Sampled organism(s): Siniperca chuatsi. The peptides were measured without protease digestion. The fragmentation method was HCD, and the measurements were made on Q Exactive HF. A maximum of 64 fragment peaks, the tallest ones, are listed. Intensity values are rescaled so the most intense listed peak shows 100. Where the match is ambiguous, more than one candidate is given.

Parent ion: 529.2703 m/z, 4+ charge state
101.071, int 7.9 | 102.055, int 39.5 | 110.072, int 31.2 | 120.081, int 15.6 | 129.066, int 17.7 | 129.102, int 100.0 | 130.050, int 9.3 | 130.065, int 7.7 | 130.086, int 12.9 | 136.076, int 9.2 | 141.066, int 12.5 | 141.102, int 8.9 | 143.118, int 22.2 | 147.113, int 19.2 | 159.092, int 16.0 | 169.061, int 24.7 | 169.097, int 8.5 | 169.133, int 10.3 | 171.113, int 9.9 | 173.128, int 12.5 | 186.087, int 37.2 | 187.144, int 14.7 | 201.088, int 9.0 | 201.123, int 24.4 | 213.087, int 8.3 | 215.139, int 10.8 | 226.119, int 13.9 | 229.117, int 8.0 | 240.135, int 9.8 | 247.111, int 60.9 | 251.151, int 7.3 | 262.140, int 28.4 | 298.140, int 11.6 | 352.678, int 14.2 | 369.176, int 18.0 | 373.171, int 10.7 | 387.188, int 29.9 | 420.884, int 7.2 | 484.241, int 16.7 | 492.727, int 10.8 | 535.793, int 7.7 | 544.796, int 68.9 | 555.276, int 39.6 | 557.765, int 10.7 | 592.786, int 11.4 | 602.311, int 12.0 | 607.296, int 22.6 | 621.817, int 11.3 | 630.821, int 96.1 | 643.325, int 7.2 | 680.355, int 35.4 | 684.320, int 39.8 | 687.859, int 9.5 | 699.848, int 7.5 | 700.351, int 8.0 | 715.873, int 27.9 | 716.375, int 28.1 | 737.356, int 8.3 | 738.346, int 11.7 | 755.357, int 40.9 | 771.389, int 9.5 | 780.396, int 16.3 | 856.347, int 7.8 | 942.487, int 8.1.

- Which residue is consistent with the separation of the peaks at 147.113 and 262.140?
  Spacing 115.027 -> aspartate (D), residue mass 115.027.

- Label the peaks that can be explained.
  y1+	147.113
y2+	262.140
y8++	544.796
y9++	602.311
y10++	630.821
y10+++	420.884
y11++	680.355
y12++	715.873
y13++	780.396
b3+	387.188
b4+	484.241
b5+	555.276
b6+	684.320
b7+	755.357
y1-H2O+	129.102
y1-NH3+	130.086
y3-H2O+	373.171
y8-H2O++	535.793
y10-H2O++	621.817
y13-H2O++	771.389
b2-H2O+	240.135
b3-H2O+	369.176
internal PA-CO	141.102
internal AV-CO	143.118
internal PA	169.097
internal AV	171.113
internal AE	201.088
internal EPA	298.140
imm(E)	102.055
imm(W)	159.092
y12++ isotope	716.375

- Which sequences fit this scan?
  KEEPAEAVGDWRKNIEDK 0.99

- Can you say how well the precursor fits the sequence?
  Error in ppm: +3.8 (calculated m/z 529.2683).

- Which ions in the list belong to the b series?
  b3, b4, b5, b6 and b7.

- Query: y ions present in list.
  y1, y2, y8, y9, y10, y11, y12 and y13.

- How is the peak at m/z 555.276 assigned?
  The signal at m/z 555.276 corresponds to b5+, namely the first 5 residues (KEEPA), charge 1+.